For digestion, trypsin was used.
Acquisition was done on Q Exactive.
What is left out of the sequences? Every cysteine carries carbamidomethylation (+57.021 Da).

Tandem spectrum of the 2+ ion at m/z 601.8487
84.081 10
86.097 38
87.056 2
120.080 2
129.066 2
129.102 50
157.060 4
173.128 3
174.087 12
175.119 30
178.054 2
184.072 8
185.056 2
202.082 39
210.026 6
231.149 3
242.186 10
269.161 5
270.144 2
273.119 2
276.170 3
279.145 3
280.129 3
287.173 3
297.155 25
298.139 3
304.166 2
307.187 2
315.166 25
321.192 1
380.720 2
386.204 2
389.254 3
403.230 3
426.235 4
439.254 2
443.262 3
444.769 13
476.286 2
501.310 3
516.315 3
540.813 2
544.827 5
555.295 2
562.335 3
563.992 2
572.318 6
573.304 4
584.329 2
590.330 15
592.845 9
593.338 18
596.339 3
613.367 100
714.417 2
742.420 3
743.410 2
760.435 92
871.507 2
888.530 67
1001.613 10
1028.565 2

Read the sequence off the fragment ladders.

Since the precursor at m/z 601.8487 has charge 2+, its neutral mass is 1201.683 Da.

With water plus a proton (19.018) as the starting point, the y ladder from the C-terminus reads:
y1 175.119: +156.101 = R
y3 403.230: +228.111 = possibly D + L/I, or E + V, or M + P
y4 516.315: +113.085 = L/I
y5 613.367: +97.052 = P
y6 760.435: +147.068 = F
y7 888.530: +128.095 = K
y8 1001.613: +113.083 = L/I
Difference between MH+ and the last y ion: 201.08 = possibly N + S

b series, read from the N-terminus, beginning at a proton (1.007):
b2 202.082: +201.075 = possibly N + S
b3 315.166: +113.084 = L/I
b4 443.262: +128.096 = K
b5 590.330: +147.068 = F

What the steps support is [201.075]LKFPL[228.111]R; they leave the rest open. I and L are not distinguished.

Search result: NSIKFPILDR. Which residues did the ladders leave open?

NS weighs 201.075, for the gap of 201.075.
LD weighs 228.111, for the gap of 228.111.
Total: 1201.682 Da calculated, 1201.683 Da from the precursor.

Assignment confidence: firm
Annotation: K-NH3 immonium (84.081) | L/I immonium (86.097) | a1 (87.056) | F immonium (120.080) | a2 (174.087) | y1 (175.119) | b2-H2O (184.072) | b2-NH3 (185.056) | b2 (202.082) | int. IK (242.186) | y2-NH3 (273.119) | int. KF (276.170) | a3 (287.173) | b3-H2O (297.155) | b3-NH3 (298.139) | y5++ (307.187) | b3 (315.166) | y6++ (380.720) | y3-NH3 (386.204) | int. IKF (389.254) | y3 (403.230) | b4-NH3 (426.235) | int. PILD (439.254) | b4 (443.262) | y7++ (444.769) | int. SIKF (476.286) | y8++ (501.310) | y4 (516.315) | y9++ (544.827) | a5 (562.335) | b5-H2O (572.318) | b5-NH3 (573.304) | b5 (590.330) | precursor-H2O++ (592.845) | precursor-NH3++ (593.338) | y5-NH3 (596.339) | y5 (613.367) | y6-H2O (742.420) | y6-NH3 (743.410) | y6 (760.435) | y7-NH3 (871.507) | y7 (888.530) | y8 (1001.613)